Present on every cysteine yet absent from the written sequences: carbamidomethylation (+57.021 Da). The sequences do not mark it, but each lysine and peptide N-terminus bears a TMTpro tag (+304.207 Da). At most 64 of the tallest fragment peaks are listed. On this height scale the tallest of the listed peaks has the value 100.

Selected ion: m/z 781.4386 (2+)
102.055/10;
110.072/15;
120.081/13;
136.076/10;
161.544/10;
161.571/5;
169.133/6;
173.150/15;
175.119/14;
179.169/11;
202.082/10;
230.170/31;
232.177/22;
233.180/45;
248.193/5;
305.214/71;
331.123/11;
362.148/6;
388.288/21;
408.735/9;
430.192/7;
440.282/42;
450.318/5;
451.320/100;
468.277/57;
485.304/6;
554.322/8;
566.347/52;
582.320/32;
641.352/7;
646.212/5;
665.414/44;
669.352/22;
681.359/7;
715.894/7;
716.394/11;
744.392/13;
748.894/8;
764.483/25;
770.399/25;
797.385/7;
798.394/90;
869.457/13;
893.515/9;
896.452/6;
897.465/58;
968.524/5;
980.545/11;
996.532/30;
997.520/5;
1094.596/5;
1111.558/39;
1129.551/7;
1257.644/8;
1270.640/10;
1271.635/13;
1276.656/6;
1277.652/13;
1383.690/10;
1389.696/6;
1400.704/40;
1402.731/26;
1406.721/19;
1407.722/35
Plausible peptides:
1. YNSEVVDK (0.99)
PTMs: only the fixed ones | Precursor error: -1.2 ppm | Cleavages seen: 7 of 7 | From protein: Nardilysin (NRDC, O43847) | Protein positions: 986-993 | Protein's organism: Homo sapiens | Measured neutral mass: 1560.863 Da | Order not fixed by the main ion series: none
Interpreted peaks: immonium E at 102.055, immonium Y at 136.076, internal-NS at 202.082, whole tag at 305.214, internal-NSE at 331.123, internal-NSEV at 430.192, a1 at 440.282, y1 at 451.320, b1 at 468.277, a2 at 554.322, y2 at 566.347, b2 at 582.320, a3 at 641.352, y3 at 665.414, b3 at 669.352, y4 at 764.483, a4 at 770.399, b4 at 798.394, b5 at 897.465, b6 at 996.532, y7 at 1094.596, b7 at 1111.558

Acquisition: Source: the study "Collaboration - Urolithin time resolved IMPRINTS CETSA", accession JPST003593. Sampled organism(s): Homo sapiens. Sample details: strain: HEK293; material: cells; fraction: 8. Peptides were generated by digestion with trypsin. Note that the data were acquired on Q Exactive with HCD fragmentation.